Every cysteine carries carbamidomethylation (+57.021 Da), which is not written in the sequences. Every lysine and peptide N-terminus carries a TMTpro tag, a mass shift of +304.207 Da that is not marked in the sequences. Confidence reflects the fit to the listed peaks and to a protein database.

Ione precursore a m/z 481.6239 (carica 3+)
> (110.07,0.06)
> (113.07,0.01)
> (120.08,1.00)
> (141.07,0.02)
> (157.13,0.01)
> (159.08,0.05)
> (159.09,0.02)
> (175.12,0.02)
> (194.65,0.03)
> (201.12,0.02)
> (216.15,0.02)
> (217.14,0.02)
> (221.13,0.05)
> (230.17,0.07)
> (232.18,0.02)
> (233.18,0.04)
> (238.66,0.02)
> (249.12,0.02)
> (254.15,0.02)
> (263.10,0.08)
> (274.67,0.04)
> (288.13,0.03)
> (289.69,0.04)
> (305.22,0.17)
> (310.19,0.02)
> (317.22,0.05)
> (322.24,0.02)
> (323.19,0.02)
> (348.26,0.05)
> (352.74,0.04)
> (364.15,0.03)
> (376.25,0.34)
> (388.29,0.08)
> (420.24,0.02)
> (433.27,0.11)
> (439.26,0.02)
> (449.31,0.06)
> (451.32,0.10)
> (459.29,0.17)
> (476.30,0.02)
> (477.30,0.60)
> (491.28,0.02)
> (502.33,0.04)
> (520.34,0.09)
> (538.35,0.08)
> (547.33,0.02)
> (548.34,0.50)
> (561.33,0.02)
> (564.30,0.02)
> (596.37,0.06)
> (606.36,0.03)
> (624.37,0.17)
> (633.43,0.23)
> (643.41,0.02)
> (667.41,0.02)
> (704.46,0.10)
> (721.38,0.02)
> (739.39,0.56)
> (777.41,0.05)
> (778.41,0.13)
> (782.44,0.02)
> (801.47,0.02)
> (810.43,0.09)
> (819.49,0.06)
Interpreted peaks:
- 451.32: y1+
- 520.34: y2+
- 633.43: y3+
- 317.22: y3++
- 704.46: y4+
- 352.74: y4++
- 819.49: y5+
- 376.25: b1+
- 477.30: b2+
- 624.37: b3+
- 739.39: b4+
- 810.43: b5+
- 502.33: y2-H2O+
- 801.47: y5-H2O+
- 459.29: b2-H2O+
- 606.36: b3-H2O+
- 721.38: b4-H2O+
- 348.26: a1+
- 449.31: a2+
- 596.37: a3+
- 782.44: a5+
- 221.13: TF-CO internal
- 249.12: TF internal
- 254.15: AIS(-h2o) internal
- 263.10: FD internal
- 364.15: TFD internal
- 120.08: Imm-F
- 305.22: whole tag
Proposed sequence: ATFDAIS(-h2o)K
P(correct): 90%
Elemental formula: C54[13C]14H109N11[15N]4O18
Calculated monoisotopic mass: 1441.8426 Da
Precursor error: +5.0 ppm
Explained intensity: 71%
Bond coverage: 7 of 7
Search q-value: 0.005
Species: Homo sapiens
Neutral mass: 1441.850 Da

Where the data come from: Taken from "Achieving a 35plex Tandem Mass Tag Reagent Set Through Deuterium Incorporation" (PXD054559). Sample: Homo sapiens. Conditions of this sample: material: cells. Protein digestion was performed with trypsin. Precursors were fragmented using HCD.